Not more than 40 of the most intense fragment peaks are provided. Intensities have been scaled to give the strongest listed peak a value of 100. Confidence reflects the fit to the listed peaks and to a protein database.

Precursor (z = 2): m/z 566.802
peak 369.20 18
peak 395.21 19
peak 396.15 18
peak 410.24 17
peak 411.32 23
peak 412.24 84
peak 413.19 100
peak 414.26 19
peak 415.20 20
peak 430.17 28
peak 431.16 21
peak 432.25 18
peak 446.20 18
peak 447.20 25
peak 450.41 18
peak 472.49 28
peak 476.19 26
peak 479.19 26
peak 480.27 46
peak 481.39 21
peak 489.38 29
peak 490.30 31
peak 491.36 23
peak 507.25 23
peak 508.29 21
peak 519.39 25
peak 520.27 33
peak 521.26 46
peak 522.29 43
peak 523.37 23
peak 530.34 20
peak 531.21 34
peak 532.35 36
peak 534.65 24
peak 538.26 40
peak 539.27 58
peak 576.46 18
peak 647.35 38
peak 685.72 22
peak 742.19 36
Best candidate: TLASLAGQSER
Posterior probability: 75%
Measured neutral mass: 1131.589 Da
Matched peaks:
| m/z | ion |
|---|---|
| 519.39 | y4 |
| 576.46 | y5 +G |
| 647.35 | y6 +A |

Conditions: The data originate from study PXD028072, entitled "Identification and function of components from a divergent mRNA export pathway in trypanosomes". The sample material stems from Trypanosoma cruzi Dm28c. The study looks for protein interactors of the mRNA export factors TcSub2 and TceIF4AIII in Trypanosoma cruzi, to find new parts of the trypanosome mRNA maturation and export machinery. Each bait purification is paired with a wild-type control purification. Sample details: strain: Dm28c; genotype: wild type. The protease used was trypsin. Instrument | LTQ Orbitrap XL ETD. Expect fragment mass errors of up to 0.5 m/z.